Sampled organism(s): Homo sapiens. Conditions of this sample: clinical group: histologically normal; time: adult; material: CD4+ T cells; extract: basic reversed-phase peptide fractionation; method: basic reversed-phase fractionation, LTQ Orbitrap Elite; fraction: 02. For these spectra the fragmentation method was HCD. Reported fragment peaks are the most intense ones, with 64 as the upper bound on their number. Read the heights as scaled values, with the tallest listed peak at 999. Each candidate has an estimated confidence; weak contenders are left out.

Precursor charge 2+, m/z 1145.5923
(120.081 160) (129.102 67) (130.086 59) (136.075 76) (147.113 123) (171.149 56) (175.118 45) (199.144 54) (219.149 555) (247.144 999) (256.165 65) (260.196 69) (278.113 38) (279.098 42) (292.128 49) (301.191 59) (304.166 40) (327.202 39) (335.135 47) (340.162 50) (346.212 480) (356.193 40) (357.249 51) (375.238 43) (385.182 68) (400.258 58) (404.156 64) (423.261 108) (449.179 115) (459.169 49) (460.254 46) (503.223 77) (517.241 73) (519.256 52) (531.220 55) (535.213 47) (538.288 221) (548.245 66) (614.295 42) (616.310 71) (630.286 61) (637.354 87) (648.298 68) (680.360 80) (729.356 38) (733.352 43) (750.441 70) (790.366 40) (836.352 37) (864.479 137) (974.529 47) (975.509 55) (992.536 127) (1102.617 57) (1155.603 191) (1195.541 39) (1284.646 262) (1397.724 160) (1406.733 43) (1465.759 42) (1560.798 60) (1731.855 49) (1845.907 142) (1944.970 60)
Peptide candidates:
#1 VFVVGGGNYIEYQNLVDYIK (99%)
Mods: none; Elemental formula: C108H160N24O31; Intensity explained: 75%; From protein: Sec1 family domain-containing protein 1 (SCFD1, Q8WVM8); Measured neutral mass: 2289.170 Da; Order not fixed by the main ion series: V1-F2, G7-N8
Fragment matches: 120.081 Imm-F | 129.102 y1-H2O | 130.086 y1-NH3 | 136.075 Imm-Y | 147.113 y1 | 171.149 VV-CO internal | 199.144 VV internal | 219.149 a2 | 247.144 b2 | 256.165 VVG internal | 260.196 y2 | 278.113 NY internal | 279.098 DY internal | 292.128 YQ internal | 327.202 NLV internal | 335.135 GNY internal | 346.212 b3 | 356.193 QNL internal | 423.261 y3 | 519.256 YQNL internal | 535.213 EYQN internal | 538.288 y4 | 637.354 y5 | 750.441 y6 | 864.479 y7 | 974.529 y8-H2O | 975.509 y8-NH3 | 992.536 y8 | 1155.603 y9 | 1284.646 y10 | 1397.724 y11 | 1560.798 y12 | 1731.855 y14 | 1845.907 y16 | 1944.970 y17